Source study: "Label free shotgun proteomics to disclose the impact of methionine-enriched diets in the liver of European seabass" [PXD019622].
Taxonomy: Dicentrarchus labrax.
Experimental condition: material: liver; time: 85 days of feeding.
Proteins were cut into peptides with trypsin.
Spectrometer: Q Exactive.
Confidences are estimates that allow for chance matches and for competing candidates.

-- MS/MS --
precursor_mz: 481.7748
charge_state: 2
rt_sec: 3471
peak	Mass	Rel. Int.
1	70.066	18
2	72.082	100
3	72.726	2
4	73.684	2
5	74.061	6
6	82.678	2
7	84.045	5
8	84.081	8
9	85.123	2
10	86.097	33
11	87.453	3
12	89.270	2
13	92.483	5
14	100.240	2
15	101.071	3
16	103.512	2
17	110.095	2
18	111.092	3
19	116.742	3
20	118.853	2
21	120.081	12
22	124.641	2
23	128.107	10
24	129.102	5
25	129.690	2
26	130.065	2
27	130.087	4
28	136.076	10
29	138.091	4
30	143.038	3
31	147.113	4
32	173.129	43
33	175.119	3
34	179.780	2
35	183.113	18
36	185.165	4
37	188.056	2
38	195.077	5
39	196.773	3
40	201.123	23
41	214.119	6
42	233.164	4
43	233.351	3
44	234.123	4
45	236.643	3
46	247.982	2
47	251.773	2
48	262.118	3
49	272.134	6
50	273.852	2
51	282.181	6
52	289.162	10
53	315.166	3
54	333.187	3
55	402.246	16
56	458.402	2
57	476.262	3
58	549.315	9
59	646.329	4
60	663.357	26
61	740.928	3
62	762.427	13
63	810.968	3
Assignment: VTVNFINR
ID confidence: 99%
Runners-up: none close
Mods: none
Molecular formula: C43H71N13O12
Error: +0.6 ppm
Peak labels: 72.082 is imm. V, 74.061 is imm. T, 86.097 is imm. L/I, 120.081 is imm. F, 173.129 is a(2), 175.119 is y(1), 183.113 is b(2)-H2O, 201.123 is b(2), 214.119 is int(VN), 234.123 is int(NF-CO), 262.118 is int(NF), 272.134 is y(2)-NH3, 282.181 is b(3)-H2O, 289.162 is y(2), 315.166 is int(TVN), 402.246 is y(3), 549.315 is y(4), 646.329 is y(5)-NH3, 663.357 is y(5), 762.427 is y(6)